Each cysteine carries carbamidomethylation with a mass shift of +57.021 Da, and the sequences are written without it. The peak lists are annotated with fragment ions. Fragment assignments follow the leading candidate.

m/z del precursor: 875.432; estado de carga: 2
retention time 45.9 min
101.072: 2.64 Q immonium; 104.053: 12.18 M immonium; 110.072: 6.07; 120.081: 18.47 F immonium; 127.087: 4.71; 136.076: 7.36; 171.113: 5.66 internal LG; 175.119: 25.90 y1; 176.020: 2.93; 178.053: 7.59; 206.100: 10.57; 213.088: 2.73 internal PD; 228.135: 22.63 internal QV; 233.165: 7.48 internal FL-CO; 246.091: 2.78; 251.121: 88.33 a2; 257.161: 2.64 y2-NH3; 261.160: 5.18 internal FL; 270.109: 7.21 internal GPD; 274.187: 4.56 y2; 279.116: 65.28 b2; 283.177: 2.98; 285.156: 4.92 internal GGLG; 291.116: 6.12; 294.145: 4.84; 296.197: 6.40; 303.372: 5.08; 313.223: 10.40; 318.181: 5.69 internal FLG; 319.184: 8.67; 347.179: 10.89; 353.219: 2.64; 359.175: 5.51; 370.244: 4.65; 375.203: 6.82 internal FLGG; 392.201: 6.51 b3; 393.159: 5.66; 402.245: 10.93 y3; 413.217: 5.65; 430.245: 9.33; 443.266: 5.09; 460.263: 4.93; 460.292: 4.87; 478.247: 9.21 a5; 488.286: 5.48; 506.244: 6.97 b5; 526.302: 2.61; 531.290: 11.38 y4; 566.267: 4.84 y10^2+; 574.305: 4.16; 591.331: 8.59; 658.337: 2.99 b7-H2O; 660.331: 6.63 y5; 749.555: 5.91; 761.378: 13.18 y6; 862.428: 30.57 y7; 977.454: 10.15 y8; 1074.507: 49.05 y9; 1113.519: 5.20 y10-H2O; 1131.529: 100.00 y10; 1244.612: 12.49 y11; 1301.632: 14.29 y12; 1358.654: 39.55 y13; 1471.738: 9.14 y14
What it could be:
1. MFLGGLGPDTTEEQVR	very strong
Theoretical neutral mass: 1748.8403 Da
Matched intensity: 79%
Bond coverage: 14 of 15
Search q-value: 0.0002

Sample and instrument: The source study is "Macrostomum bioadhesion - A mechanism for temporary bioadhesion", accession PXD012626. The sample comes from Macrostomum lignano. Experimental condition: strain: DV1; material: tail tissue; extract: deglycosylated. Protease used: trypsin. Measured on Q Exactive (HCD).